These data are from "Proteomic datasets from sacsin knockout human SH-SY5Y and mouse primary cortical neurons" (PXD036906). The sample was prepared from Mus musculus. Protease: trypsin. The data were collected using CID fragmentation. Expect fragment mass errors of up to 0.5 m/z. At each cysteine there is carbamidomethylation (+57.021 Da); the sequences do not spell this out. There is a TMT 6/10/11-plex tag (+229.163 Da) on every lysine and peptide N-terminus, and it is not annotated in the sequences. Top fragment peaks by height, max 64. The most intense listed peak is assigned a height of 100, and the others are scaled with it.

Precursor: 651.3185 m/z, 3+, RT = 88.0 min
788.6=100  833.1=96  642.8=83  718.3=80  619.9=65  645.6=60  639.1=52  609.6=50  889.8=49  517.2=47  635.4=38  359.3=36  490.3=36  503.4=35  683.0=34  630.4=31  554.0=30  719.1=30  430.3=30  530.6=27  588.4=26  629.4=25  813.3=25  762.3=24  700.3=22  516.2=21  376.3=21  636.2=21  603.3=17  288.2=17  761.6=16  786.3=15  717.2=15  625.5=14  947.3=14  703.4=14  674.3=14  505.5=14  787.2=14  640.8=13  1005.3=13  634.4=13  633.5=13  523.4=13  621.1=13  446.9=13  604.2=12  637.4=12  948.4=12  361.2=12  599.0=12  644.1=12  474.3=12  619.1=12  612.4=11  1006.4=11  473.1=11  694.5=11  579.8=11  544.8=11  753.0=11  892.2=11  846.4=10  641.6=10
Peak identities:
288.2  y2
359.3  y3
430.3  y4
517.2  y5
588.4  y6
717.2  y7
846.4  y8
947.3  y9
474.3  y9(2+)
892.2  b6
1005.3  b7
554.0  b8(2+)
683.0  b10(2+)
718.3  b11(2+)
833.1  b14(2+)
889.8  b15(2+)
753.0  b12-H2O(2+)
788.6  b13-H2O(2+)
645.6  parent-H2O(3+)
Suggested sequence: GGCCEVITEEASAALR
Confidence: 0.99
Mods: only the fixed ones
Calculated mass: 1950.9342 Da
Share of listed intensity explained: 42%
Measured neutral mass: 1950.934 Da
Order not fixed by the main ion series: G1-V6